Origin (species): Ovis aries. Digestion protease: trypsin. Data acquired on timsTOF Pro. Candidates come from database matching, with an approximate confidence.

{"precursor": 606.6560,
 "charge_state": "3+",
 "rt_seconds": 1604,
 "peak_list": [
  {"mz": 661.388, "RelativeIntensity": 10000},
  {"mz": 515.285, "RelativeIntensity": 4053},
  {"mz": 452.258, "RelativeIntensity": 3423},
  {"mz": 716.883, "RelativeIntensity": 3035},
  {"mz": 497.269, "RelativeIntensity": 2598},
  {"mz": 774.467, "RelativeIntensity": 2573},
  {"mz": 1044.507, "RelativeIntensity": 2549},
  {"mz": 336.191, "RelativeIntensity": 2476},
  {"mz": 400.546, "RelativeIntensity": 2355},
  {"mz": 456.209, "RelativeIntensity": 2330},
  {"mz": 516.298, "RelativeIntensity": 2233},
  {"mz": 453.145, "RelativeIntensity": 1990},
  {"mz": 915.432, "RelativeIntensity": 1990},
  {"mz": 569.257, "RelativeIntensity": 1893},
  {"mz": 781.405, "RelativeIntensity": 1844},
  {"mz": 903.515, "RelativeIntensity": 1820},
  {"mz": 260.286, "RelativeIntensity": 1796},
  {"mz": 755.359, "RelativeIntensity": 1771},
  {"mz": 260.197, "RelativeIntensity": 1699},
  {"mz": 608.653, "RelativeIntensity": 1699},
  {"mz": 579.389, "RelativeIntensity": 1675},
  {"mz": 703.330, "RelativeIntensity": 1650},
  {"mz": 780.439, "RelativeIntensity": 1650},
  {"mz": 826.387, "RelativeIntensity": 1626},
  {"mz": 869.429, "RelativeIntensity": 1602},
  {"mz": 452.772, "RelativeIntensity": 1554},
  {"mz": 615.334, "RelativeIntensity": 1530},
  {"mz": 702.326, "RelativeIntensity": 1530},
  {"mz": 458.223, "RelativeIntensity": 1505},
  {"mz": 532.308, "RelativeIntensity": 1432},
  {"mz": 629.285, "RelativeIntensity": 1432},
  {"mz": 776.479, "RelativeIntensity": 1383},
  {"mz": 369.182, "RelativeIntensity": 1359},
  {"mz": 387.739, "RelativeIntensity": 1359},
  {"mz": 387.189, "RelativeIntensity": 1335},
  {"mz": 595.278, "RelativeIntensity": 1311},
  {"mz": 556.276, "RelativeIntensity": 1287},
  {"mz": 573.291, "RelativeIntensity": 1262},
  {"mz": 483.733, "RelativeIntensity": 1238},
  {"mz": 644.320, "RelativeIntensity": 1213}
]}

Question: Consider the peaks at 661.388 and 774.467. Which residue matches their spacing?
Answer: A gap of 113.079 fits leucine or isoleucine (L/I), residue mass 113.084.

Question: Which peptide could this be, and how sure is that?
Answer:
- [+42.0106]-SEKSVEAAAELSAKDLK (99%)

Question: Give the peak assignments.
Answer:
- y2, 260.20
- b3-18, 369.18
- b3, 387.19
- y7^2+, 387.74
- y8^2+, 452.26
- b4-18, 456.21
- b9^2+, 458.22
- b5, 573.29
- y6, 661.39
- b6, 702.33
- b7-18, 755.36
- y7, 774.47
- y15^2+, 780.44
- b8-18, 826.39
- y8, 903.52
- b9, 915.43

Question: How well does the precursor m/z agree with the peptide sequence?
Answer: We calculate m/z 606.6546, so the error is +2.4 ppm.